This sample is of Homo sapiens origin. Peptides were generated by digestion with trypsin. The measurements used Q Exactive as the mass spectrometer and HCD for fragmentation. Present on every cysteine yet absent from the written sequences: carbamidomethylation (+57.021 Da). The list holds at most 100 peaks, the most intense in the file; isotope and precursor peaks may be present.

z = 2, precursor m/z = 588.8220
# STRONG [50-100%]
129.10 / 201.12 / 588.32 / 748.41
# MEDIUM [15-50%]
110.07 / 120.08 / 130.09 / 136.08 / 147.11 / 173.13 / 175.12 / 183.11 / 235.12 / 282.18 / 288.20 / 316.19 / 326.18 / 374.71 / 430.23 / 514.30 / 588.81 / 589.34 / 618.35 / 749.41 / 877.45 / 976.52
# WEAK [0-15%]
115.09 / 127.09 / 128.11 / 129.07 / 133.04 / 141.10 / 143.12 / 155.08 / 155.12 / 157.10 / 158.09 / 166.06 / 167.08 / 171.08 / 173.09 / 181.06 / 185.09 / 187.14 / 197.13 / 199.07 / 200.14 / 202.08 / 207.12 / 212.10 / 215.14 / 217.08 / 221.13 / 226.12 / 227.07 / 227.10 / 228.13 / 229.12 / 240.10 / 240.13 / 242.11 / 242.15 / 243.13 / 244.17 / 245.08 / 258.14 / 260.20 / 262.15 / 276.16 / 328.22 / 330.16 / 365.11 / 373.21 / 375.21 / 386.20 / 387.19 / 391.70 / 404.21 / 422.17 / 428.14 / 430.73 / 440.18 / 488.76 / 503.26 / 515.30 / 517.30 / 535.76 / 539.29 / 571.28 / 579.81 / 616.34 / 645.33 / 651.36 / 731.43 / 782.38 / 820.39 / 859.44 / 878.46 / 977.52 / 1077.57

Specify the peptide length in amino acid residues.
A total of 10 residues.

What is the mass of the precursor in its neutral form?
Using (m/z − 1.00728) × 2, the mass is 1175.629 Da.

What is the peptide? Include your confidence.
VTVEPHPELR (almost certain)

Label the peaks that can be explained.
ion	m/z
y1	175.12
y2	288.20
y4	514.30
y5	651.36
y5^2+	326.18
y6	748.41
y6^2+	374.71
y7	877.45
y8	976.52
y8^2+	488.76
y9	1077.57
y9^2+	539.29
b2	201.12
y1-17	158.09
y7-18	859.44
y7-18^2+	430.23
b2-18	183.11
b3-18	282.18
a2	173.13
precursor-18^2+	579.81
int PH-28	207.12
int EL-28	215.14
int EP	227.10
int VE	229.12
int PH	235.12
int EL	243.13
int TVE	330.16
imm(H)	110.07
y6^2+ isotope	375.21
y7-18^2+ isotope	430.73
y4 isotope	515.30
y6 isotope	749.41
y7 isotope	878.46
y8 isotope	977.52

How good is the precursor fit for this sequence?
Error -0.4 ppm vs. calculated m/z 588.8222.

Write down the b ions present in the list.
b2.

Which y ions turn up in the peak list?
y1, y2, y4, y5, y6, y7, y8 and y9.